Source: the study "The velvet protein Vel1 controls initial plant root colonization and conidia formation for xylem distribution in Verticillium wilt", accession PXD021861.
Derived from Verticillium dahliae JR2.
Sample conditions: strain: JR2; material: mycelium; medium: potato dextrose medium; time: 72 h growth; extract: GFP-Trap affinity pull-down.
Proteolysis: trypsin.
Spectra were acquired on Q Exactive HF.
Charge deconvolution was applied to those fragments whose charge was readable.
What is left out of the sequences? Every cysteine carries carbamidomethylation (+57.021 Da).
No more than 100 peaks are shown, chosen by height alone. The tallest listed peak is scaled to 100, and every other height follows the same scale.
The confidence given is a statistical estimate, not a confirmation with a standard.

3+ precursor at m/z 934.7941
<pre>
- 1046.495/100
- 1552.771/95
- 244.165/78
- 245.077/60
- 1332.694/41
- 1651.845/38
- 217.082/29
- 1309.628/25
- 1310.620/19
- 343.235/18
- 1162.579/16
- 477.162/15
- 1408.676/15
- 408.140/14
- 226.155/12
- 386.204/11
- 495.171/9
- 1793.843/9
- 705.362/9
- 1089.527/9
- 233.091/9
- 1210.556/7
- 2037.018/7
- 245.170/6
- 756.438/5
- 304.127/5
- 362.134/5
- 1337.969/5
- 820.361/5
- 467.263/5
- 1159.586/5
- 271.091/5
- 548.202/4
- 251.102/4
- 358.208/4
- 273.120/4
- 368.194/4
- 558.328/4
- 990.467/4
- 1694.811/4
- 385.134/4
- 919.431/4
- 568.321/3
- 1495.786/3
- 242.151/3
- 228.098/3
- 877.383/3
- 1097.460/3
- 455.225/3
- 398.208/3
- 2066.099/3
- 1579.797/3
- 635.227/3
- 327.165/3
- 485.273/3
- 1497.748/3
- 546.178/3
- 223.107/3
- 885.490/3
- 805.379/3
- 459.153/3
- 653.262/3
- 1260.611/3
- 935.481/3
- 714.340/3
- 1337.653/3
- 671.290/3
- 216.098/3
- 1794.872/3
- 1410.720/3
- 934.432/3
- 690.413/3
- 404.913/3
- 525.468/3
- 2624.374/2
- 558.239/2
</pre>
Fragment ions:
244.165	y2 +PK
343.235	y3 +V
756.438	y6 +HYI
885.490	y7 +E
1162.579	y9 +NY
1332.694	y11 +GI
1552.771	y13 +GY
1651.845	y14 +V
2037.018	y19
245.077	b2 +DE
408.140	b3 +Y
495.171	b4 +S
226.155	y2-H2O
477.162	b4-H2O
548.202	b5-H2O
635.227	b6-H2O
217.082	a2
216.098	internal GSA
223.107	internal YS-CO
233.091	internal YS-H2O
242.151	internal AGL
251.102	internal YS
273.120	internal GSAG
245.170	y2 13C
Rank 1: DEYSASLGSAGLVGYGINYEHYIVPK
How sure: very strong, 99%
Also possible: nothing close
Monoisotopic mass: 2801.3548 Da
Intensity explained: 58%
Source protein: Extracellular serine-rich protein (BJF96_g8808, A0A2J8BSZ6)
Position in protein: 94-119
Protein's organism: Verticillium dahliae
Residues whose order the peaks leave open: D1-E2, A5-L7, G8-L12, G14-Y15, G16-I17, N18-Y19, H21-I23, P25-K26